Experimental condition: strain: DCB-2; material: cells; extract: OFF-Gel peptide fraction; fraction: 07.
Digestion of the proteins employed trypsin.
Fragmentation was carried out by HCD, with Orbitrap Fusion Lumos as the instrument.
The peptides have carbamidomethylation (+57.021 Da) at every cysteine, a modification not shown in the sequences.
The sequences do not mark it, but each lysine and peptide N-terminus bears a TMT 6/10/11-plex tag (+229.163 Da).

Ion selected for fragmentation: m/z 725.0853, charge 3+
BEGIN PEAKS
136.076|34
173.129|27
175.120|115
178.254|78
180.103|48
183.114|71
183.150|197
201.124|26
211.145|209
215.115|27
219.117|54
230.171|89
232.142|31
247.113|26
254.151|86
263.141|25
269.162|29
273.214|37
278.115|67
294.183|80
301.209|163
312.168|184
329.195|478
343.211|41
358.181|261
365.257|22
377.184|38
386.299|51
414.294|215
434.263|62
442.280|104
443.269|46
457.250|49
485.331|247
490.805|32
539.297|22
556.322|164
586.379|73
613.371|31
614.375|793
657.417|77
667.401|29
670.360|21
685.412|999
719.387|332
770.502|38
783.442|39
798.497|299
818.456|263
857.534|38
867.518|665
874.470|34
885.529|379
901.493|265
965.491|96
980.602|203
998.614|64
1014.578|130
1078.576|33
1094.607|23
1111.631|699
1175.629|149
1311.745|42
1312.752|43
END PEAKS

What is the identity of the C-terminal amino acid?
Arginine, written R.

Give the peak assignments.
685.412 b5+
614.375 b4+
1111.631 y10-CH4SO+
867.518 b7-H2O+
329.195 y3+
885.529 b7+
719.387 y6+
798.497 b6+
901.493 y8-CH4SO+
818.456 y7+
358.181 internal PLM(+15.99)
485.331 b3+
414.294 b2+
211.145 internal LP
980.602 b8-H2O+
183.150 internal LP-CO
312.168 y3-NH3+
556.322 y5+
301.209 b1+
1175.629 y10+
1014.578 y9-CH4SO+
175.120 y1+
442.280 y4+
965.491 y8+
230.171 whole tag
657.417 a5+
586.379 a4+
183.114 internal IS-H2O
278.115 internal YN
998.614 b8+
219.117 internal M(+15.99)V-CO
386.299 a2+
457.250 internal PLM(+15.99)V
1312.752 y12-CH4SO+ isotope
1311.745 y12-CH4SO+
377.184 internal VYN
857.534 a7+
770.502 a6+
273.214 a1+
136.076 imm. Y
1078.576 y9+
232.142 y2+
667.401 b5-H2O+
215.115 y2-NH3+
173.129 internal IS-CO
247.113 internal M(+15.99)V
201.124 internal IS
263.141 internal VY
539.297 y5-NH3+

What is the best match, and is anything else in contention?
AIAEAISLPLM(+15.99)VYNIPGR (0.99)

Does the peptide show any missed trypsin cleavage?
No, none.